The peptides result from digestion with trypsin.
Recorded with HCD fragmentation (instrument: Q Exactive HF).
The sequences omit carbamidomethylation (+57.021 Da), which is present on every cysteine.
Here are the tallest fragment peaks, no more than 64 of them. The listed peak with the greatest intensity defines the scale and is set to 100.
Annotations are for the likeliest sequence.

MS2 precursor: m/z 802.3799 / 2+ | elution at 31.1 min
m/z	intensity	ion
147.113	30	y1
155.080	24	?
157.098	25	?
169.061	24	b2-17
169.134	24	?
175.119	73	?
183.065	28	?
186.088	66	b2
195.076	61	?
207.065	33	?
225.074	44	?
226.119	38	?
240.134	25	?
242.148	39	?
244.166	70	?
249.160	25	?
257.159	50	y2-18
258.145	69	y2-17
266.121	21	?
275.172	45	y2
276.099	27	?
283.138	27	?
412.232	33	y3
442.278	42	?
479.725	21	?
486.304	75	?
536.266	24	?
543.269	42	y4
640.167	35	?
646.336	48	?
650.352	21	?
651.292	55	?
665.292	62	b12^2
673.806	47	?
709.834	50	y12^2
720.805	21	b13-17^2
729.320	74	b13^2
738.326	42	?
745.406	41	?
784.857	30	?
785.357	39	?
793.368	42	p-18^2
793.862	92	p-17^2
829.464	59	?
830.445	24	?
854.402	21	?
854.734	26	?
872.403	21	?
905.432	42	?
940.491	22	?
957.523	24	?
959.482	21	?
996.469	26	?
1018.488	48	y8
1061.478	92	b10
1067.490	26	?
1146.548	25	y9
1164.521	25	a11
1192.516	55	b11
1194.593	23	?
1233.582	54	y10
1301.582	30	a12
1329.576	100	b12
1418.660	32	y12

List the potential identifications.
GQGQSQGFRDMHQK (prob. 99%)

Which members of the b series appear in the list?
b2, b10, b11, b12 and b13.